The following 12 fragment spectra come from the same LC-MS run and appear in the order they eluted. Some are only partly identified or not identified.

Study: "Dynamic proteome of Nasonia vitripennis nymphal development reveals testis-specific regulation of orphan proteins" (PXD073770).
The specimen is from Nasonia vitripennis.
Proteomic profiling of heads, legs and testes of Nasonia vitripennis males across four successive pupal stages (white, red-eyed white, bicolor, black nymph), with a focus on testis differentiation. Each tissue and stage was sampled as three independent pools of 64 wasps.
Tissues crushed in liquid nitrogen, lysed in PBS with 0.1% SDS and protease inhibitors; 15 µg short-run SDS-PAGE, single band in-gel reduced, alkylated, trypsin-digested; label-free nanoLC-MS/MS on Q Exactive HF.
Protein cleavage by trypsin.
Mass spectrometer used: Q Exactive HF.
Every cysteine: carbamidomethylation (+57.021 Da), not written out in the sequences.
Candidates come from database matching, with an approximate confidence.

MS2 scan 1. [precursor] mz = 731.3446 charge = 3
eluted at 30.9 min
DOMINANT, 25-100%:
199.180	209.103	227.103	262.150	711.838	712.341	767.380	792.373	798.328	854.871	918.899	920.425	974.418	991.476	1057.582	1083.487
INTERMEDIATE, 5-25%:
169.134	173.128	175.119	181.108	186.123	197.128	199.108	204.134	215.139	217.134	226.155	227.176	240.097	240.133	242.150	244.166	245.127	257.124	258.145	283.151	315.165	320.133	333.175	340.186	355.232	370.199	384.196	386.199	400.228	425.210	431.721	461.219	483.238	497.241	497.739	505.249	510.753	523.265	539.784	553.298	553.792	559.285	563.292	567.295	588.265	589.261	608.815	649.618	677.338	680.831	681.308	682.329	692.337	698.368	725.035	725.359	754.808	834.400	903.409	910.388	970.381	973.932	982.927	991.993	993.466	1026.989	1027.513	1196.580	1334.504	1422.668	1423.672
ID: LIQQLSGQEDDDTRSQDSR picked at isotope +1
Match confidence: probable, 90%
Peak labels: 175.119 is y(1), 262.150 is y(2), 425.210 is y(7)^2+, 754.808 is y(13)^2+, 798.328 is y(14)^2+, 854.871 is y(15)^2+, 918.899 is y(16)^2+, 982.927 is y(17)^2+, 227.176 is b(2), 355.232 is b(3), 245.127 is y(2)-NH3, 910.388 is y(16)-NH3^2+, 973.932 is y(17)-H2O^2+, 974.418 is y(17)-NH3^2+, 199.180 is a(2), 240.133 is internal LSG-H2O, 258.145 is internal LSG, 386.199 is internal QLSG

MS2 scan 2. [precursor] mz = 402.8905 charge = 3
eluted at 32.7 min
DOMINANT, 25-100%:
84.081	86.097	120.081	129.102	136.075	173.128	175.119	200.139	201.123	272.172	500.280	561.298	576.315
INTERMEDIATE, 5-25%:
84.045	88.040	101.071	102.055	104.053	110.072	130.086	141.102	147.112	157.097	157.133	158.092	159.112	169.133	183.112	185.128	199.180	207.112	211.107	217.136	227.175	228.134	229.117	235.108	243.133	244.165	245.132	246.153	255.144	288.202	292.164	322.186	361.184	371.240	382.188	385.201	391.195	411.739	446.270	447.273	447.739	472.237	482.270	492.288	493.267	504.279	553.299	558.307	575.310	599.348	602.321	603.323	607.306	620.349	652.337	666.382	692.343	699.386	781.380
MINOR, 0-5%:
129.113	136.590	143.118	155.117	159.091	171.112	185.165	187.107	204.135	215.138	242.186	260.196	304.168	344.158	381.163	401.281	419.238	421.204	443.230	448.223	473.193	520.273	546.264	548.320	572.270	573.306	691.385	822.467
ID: YKEVSVEVPR picked at isotope +1
Match confidence: confident, 99%
Peak labels: 175.119 is y(1), 272.172 is y(2), 136.590 is y(2)^2+, 371.240 is y(3), 500.280 is y(4), 599.348 is y(5), 292.164 is b(2), 421.204 is b(3), 211.107 is b(3)^2+, 520.273 is b(4), 607.306 is b(5), 158.092 is y(1)-NH3, 255.144 is y(2)-NH3, 482.270 is y(4)-H2O, 603.323 is precursor^2+, 84.045 is E-H2O immonium, 84.081 is K-NH3 immonium, 102.055 is E immonium, 129.113 is R immonium, 136.075 is Y immonium

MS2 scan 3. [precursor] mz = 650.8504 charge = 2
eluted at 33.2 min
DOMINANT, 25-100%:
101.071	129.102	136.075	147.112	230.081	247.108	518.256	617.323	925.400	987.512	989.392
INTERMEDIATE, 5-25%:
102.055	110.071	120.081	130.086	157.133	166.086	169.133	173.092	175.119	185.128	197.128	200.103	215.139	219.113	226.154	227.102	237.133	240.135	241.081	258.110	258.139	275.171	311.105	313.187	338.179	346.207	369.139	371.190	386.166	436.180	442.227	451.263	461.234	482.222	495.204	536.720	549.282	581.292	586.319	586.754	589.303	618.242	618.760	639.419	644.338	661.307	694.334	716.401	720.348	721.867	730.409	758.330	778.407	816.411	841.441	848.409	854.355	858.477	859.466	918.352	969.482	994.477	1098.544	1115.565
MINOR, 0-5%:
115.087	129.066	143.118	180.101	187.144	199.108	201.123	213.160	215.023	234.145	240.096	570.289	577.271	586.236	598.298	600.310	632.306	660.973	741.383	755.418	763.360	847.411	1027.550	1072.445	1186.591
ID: LAQEQLVGDAQK picked at isotope +1
Match confidence: confident, 99%
Peak labels: 147.112 is y(1), 275.171 is y(2), 346.207 is y(3), 461.234 is y(4), 518.256 is y(5), 617.323 is y(6), 730.409 is y(7), 858.477 is y(8), 987.512 is y(9), 1115.565 is y(10), 1186.591 is y(11), 185.128 is b(2), 313.187 is b(3), 442.227 is b(4), 570.289 is b(5), 129.102 is y(1)-H2O, 130.086 is y(1)-NH3, 841.441 is y(8)-NH3, 1098.544 is y(10)-NH3, 549.282 is y(10)-H2O^2+, 157.133 is a(2), 371.190 is internal EQL, 386.166 is internal QEQ, 101.071 is Q immonium, 102.055 is E immonium

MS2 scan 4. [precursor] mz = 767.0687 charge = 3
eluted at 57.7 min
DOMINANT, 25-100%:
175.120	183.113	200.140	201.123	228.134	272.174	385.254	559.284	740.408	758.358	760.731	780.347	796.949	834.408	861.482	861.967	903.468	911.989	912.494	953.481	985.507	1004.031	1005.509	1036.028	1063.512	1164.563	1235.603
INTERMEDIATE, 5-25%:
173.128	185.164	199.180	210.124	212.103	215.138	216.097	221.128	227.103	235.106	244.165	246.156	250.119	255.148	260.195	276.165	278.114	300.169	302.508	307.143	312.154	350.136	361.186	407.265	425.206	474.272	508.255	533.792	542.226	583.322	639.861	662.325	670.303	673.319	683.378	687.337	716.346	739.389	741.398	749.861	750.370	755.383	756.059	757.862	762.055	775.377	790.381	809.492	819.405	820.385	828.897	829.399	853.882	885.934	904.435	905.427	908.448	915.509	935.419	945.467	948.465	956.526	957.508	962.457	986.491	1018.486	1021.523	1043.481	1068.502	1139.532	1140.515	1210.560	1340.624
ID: QVTM(+15.99)TELNSIVGQQRPDIPR picked at isotope +1
Match confidence: confident, 99%
Peak labels: 175.120 is y(1), 272.174 is y(2), 385.254 is y(3), 533.792 is y(9)^2+, 583.322 is y(10)^2+, 639.861 is y(11)^2+, 683.378 is y(12)^2+, 740.408 is y(13)^2+, 796.949 is y(14)^2+, 861.482 is y(15)^2+, 911.989 is y(16)^2+, 985.507 is y(17)^2+, 1036.028 is y(18)^2+, 228.134 is b(2), 819.405 is b(7), 255.148 is y(2)-NH3, 903.468 is y(16)-NH3^2+, 1004.031 is y(18)-CH4SO^2+, 210.124 is b(2)-H2O, 312.154 is b(3)-NH3, 948.465 is b(17)-H2O^2+, 1005.509 is b(18)-NH3^2+, 200.140 is a(2), 760.731 is precursor-H2O^3+, 350.136 is internal TM(+15.99)T, 912.494 is y(16)^2+ isotope

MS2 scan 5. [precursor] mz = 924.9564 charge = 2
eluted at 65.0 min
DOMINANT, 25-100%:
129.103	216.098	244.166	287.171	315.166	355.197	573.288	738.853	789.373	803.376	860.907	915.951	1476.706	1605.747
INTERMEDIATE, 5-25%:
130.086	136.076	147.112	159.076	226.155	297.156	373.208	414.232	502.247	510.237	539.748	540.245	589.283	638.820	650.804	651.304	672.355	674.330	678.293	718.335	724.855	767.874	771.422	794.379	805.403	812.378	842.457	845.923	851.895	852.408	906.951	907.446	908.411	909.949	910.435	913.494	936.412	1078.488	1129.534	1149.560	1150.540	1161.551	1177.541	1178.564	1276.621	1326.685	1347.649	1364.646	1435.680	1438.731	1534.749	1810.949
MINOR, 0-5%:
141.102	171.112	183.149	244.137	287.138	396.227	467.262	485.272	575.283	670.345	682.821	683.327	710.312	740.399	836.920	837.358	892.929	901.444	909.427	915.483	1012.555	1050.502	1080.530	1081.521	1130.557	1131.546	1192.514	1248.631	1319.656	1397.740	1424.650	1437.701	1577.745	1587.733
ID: SAGVVAGQEVAAVVAEEPK with a calcium ion in place of two protons (+37.947 Da); the site is not settled
Match confidence: probable, 90%
Peak labels: 147.112 is y(1), 244.166 is y(2), 373.208 is y(3), 502.247 is y(4), 573.288 is y(5), 672.355 is y(6), 771.422 is y(7), 842.457 is y(8), 913.494 is y(9), 1012.555 is y(10), 1364.646 is y(13), 682.821 is y(13)^2+, 1435.680 is y(14), 718.335 is y(14)^2+, 1534.749 is y(15), 767.874 is y(15)^2+, 845.923 is y(17)^2+, 159.076 is b(2), 216.098 is b(3), 315.166 is b(4), 414.232 is b(5), 485.272 is b(6), 670.345 is b(8), 837.358 is b(9), 936.412 is b(10), 1078.488 is b(12), 1177.541 is b(13), 1276.621 is b(14), 1347.649 is b(15), 1476.706 is b(16), 1605.747 is b(17), 129.103 is y(1)-H2O, 130.086 is y(1)-NH3, 226.155 is y(2)-H2O, 355.197 is y(3)-H2O, 1161.551 is y(11)-H2O, 836.920 is y(17)-H2O^2+, 297.156 is b(4)-H2O, 396.227 is b(5)-H2O, 467.262 is b(6)-H2O, 1587.733 is b(17)-H2O, 287.171 is a(4), 908.411 is a(10), 1149.560 is a(13), 1248.631 is a(14), 1319.656 is a(15), 1577.745 is a(17), 915.951 is precursor-H2O^2+, 171.112 is internal VA, 683.327 is y(13)^2+ isotope

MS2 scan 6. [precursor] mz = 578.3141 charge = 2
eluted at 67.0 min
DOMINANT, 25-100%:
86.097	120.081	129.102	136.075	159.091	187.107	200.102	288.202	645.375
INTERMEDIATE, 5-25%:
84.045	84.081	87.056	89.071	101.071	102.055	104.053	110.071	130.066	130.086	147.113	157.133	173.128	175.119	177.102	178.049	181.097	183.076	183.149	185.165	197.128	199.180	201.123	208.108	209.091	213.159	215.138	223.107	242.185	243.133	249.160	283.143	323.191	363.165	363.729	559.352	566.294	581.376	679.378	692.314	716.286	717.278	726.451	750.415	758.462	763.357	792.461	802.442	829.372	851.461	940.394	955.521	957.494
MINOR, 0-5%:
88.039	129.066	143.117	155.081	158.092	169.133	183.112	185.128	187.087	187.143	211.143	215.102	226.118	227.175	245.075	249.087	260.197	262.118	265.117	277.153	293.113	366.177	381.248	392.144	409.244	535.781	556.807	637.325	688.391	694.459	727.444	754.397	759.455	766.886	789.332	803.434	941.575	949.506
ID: AQYILYDLR picked at isotope +1
Match confidence: confident, 99%
Peak labels: 175.119 is y(1), 288.202 is y(2), 566.294 is y(4), 679.378 is y(5), 792.461 is y(6), 955.521 is y(7), 200.102 is b(2), 363.165 is b(3), 158.092 is y(1)-NH3, 183.076 is b(2)-NH3, 84.045 is Q-NH3 immonium, 86.097 is L/I immonium, 88.039 is D immonium, 101.071 is Q immonium, 136.075 is Y immonium

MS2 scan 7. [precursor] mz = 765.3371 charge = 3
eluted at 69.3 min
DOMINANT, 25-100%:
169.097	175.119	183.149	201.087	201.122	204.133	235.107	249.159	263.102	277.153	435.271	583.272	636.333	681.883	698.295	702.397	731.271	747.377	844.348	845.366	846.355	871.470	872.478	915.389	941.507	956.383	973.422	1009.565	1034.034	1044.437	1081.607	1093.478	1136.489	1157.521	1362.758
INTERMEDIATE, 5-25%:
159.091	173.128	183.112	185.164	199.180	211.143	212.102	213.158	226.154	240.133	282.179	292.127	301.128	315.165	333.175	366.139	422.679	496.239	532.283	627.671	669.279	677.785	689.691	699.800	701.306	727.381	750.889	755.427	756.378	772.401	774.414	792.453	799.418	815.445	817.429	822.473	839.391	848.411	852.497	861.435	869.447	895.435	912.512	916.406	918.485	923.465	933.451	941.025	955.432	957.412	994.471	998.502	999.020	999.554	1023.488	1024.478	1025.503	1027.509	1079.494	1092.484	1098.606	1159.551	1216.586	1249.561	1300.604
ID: HYSNNDLAELYQFDSYEGK picked at isotope +1
Match confidence: confident, 99%
Peak labels: 204.133 is y(2), 333.175 is y(3), 496.239 is y(4), 583.272 is y(5), 698.295 is y(6), 845.366 is y(7), 973.422 is y(8), 1136.489 is y(9), 1249.561 is y(10), 839.391 is y(14)^2+, 301.128 is b(2), 731.271 is b(6), 366.139 is b(6)^2+, 844.348 is b(7), 422.679 is b(7)^2+, 915.389 is b(8), 1044.437 is b(9), 1157.521 is b(10), 315.165 is y(3)-H2O, 956.383 is y(8)-NH3

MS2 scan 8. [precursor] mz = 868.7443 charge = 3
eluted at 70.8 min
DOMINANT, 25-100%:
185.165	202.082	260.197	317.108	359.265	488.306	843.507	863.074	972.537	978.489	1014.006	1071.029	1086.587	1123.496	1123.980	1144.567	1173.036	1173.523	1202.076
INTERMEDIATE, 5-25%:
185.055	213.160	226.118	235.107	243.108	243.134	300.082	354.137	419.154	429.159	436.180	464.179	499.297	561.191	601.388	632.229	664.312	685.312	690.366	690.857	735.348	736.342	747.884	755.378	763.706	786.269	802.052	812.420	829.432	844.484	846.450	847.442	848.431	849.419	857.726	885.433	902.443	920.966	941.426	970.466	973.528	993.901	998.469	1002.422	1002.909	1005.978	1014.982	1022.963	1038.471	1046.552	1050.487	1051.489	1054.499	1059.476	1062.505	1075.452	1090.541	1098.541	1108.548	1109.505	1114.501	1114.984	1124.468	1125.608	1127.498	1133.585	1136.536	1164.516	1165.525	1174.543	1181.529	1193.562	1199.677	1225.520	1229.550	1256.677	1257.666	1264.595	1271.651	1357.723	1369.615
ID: no peptide assigned

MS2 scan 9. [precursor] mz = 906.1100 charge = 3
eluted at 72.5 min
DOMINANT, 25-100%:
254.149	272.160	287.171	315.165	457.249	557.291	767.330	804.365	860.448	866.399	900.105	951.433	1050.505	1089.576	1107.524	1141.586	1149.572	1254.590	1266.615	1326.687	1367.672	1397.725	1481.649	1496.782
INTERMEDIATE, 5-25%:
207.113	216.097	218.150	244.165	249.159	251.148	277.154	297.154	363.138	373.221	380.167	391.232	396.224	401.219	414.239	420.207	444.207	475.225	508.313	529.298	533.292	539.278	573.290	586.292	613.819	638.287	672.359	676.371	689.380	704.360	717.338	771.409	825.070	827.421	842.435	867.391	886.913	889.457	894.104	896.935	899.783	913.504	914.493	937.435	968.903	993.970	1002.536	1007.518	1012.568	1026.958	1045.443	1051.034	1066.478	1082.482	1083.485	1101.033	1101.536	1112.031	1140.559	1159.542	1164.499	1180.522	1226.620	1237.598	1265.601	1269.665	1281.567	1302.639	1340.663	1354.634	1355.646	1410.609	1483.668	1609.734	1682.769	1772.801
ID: QNHLYENYLAENHSLDQILSDAK picked at isotope +1
Match confidence: confident, 98%
Peak labels: 218.150 is y(2), 420.207 is y(4), 533.292 is y(5), 889.457 is y(8), 1002.536 is y(9), 1089.576 is y(10), 1226.620 is y(11), 613.819 is y(11)^2+, 1340.663 is y(12), 827.421 is y(15)^2+, 1112.031 is y(19)^2+, 825.070 is y(21)^3+, 380.167 is b(3), 315.165 is y(3)-H2O, 363.138 is b(3)-NH3, 1045.443 is b(8)-NH3, 1026.958 is b(17)-NH3^2+, 1083.485 is b(18)-NH3^2+, 900.105 is precursor-NH3^3+

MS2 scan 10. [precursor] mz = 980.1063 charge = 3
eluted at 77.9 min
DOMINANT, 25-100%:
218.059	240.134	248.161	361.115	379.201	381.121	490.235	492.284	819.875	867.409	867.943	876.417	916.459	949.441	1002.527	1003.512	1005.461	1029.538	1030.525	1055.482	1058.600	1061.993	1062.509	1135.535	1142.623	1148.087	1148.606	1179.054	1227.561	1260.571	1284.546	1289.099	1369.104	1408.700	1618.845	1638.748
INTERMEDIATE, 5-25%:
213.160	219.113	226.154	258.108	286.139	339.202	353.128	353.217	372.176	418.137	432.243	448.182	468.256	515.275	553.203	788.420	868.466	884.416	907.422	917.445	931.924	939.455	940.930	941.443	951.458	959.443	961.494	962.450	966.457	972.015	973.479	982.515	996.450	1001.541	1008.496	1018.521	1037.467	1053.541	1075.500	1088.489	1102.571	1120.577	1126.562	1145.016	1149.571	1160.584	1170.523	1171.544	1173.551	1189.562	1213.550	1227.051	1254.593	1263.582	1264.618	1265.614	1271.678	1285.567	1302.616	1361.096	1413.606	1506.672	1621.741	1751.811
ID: AECGYSFLEELPKENDGNYNDIMTK picked at isotope +1
Match confidence: confident, 99%
Peak labels: 248.161 is y(2), 379.201 is y(3), 492.284 is y(4), 884.416 is y(7), 1055.482 is y(9), 1170.523 is y(10), 1284.546 is y(11), 1413.606 is y(12), 1638.748 is y(14), 819.875 is y(14)^2+, 1751.811 is y(15), 876.417 is y(15)^2+, 940.930 is y(16)^2+, 1005.461 is y(17)^2+, 1061.993 is y(18)^2+, 1135.535 is y(19)^2+, 1179.054 is y(20)^2+, 1260.571 is y(21)^2+, 1289.099 is y(22)^2+, 1369.104 is y(23)^2+, 361.115 is b(3), 418.137 is b(4), 1037.467 is y(9)-H2O, 1621.741 is y(14)-NH3, 867.409 is y(15)-H2O^2+, 931.924 is y(16)-H2O^2+, 996.450 is y(17)-H2O^2+, 1506.672 is b(13)-H2O, 218.059 is internal CG, 226.154 is internal PK, 372.176 is internal LEE, 381.121 is internal CGY

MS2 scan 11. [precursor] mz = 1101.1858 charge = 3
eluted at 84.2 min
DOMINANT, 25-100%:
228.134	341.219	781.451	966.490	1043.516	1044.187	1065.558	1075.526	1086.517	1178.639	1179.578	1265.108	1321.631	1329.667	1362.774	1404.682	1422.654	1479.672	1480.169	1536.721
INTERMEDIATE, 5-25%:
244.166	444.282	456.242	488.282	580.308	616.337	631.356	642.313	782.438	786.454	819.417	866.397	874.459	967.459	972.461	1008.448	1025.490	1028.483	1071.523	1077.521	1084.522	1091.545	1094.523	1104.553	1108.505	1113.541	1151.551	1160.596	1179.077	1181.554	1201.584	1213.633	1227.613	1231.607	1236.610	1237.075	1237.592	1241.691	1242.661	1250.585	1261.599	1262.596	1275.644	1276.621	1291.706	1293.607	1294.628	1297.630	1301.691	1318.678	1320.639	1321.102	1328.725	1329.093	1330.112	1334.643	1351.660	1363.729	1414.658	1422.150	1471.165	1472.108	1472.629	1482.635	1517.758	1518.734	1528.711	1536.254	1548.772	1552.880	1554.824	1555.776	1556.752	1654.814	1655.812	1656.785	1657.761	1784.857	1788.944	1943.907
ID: NLIDGEQ(+0.98)GDMGLLCQHIETVCEAVQNNLK picked at isotope +2
Match confidence: possible, 55%
Not ruled out: NLIDGEQGDMGLLCQ(+0.98)HIETVCEAVQNNLK picked at isotope +2 (unlikely, 20%); NLIDGEQGDMGLLCQHIETVCEAVQNNLK picked at isotope +3 (unlikely, 15%)
Peak labels (best match): 488.282 is y(4), 616.337 is y(5), 786.454 is y(7), 1075.526 is y(9), 1275.644 is y(11), 1404.682 is y(12), 1517.758 is y(13), 1654.814 is y(14), 1028.483 is y(17)^2+, 1113.541 is y(19)^2+, 1179.077 is y(20)^2+, 1236.610 is y(21)^2+, 1265.108 is y(22)^2+, 1422.654 is y(25)^2+, 1480.169 is y(26)^2+, 1536.721 is y(27)^2+, 228.134 is b(2), 341.219 is b(3), 456.242 is b(4), 642.313 is b(6), 819.417 is y(14)-NH3^2+, 1104.553 is y(19)-H2O^2+, 1320.639 is y(23)-H2O^2+, 1321.102 is y(23)-NH3^2+, 1471.165 is y(26)-H2O^2+, 1094.523 is precursor-H2O^3+, 1179.578 is y(20)^2+ isotope, 1655.812 is y(14) isotope

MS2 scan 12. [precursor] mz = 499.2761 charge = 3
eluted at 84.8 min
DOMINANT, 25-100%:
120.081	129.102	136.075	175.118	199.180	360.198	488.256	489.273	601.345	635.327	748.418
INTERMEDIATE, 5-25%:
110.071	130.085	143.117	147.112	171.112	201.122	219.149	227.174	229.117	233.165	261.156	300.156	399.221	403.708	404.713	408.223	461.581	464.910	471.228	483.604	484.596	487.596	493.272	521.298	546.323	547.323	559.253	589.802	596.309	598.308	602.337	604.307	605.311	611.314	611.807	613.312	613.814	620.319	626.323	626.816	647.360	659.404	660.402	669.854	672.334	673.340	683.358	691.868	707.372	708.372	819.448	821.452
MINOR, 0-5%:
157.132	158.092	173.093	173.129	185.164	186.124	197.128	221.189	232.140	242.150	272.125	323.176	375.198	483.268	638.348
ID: VALDLYAFLQQGR picked at isotope +2
Match confidence: confident, 99%
Peak labels: 175.118 is y(1), 232.140 is y(2), 360.198 is y(3), 488.256 is y(4), 601.345 is y(5), 748.418 is y(6), 819.448 is y(7), 171.112 is b(2), 399.221 is b(4), 158.092 is y(1)-NH3, 471.228 is y(4)-NH3, 143.117 is a(2), 300.156 is internal ALD, 120.081 is F immonium, 136.075 is Y immonium